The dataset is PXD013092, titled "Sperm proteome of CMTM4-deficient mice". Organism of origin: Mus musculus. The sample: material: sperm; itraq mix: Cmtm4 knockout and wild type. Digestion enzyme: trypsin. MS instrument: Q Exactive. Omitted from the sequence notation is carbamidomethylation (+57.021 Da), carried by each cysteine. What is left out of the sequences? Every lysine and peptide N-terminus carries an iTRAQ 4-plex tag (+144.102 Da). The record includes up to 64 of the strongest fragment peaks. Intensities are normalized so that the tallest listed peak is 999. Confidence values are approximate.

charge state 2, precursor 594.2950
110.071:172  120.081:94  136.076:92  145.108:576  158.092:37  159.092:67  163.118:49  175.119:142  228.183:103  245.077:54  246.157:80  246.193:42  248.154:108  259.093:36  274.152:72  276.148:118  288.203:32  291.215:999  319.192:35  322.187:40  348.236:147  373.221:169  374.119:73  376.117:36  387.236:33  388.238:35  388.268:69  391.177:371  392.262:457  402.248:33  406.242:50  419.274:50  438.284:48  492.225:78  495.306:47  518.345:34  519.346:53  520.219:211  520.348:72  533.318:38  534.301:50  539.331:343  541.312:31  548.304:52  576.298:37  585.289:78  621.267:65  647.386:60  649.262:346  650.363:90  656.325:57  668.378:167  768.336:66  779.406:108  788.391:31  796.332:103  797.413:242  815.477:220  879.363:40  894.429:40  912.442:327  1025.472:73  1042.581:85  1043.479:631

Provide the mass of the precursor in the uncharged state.
That works out to 1186.575 Da: (m/z − 1.00728) × 2.

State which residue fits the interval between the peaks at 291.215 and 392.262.
Spacing 101.047 -> threonine (T), residue mass 101.048.

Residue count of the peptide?
It contains 7 residues.

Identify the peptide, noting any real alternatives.
MDEEFTK (prob. 0.99)

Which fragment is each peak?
{"y(1)": 291.215, "y(2)": 392.262, "y(3)": 539.331, "y(4)": 668.378, "y(5)": 797.413, "y(6)": 912.442, "b(1)": 276.148, "b(2)": 391.177, "b(3)": 520.219, "b(4)": 649.262, "b(5)": 796.332, "y(4)-H2O": 650.363, "y(5)-H2O": 779.406, "y(6)-H2O": 894.429, "b(6)-H2O": 879.363, "a(1)": 248.154, "a(3)": 492.225, "a(4)": 621.267, "a(5)": 768.336, "prec-H2O++": 585.289, "int(DE)": 245.077, "int(EE)": 259.093, "int(DEE)": 374.119, "F immonium": 120.081, "cleaved tag": 145.108}

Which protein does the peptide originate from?
Eukaryotic translation initiation factor 3 subunit C (Eif3c, Q8R1B4), residues 449 to 455.

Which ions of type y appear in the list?
y1, y2, y3, y4, y5 and y6.